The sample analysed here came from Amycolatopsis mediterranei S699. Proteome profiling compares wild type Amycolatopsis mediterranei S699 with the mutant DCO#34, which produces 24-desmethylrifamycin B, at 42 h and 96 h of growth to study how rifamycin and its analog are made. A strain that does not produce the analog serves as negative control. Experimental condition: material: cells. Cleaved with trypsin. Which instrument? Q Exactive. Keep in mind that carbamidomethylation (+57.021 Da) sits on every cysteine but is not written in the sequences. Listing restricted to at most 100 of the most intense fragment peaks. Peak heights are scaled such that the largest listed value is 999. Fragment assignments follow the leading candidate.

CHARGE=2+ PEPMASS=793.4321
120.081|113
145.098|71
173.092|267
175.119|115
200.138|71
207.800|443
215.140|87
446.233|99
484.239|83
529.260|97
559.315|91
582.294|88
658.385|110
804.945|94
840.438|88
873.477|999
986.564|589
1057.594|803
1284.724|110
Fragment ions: 145.098 = a2, 173.092 = b2, 175.119 = y1, 446.233 = y4, 529.260 = b5, 559.315 = y5, 582.294 = b6-H2O, 658.385 = y6, 873.477 = y8, 986.564 = y9, 1057.594 = y10, 1284.724 = y12
Candidate sequences: {"TAENLAISQVIEAAR": 0.99}
Chemical formula: C67H116N20O24
Calculated mass: 1584.8471 Da
Mass error: +1.6 ppm
Share of listed intensity explained: 78%
Protein match: allantoinase (RAM_09790, A0A9R0NTR1)
Residues: 208-222
Protein's organism: Amycolatopsis mediterranei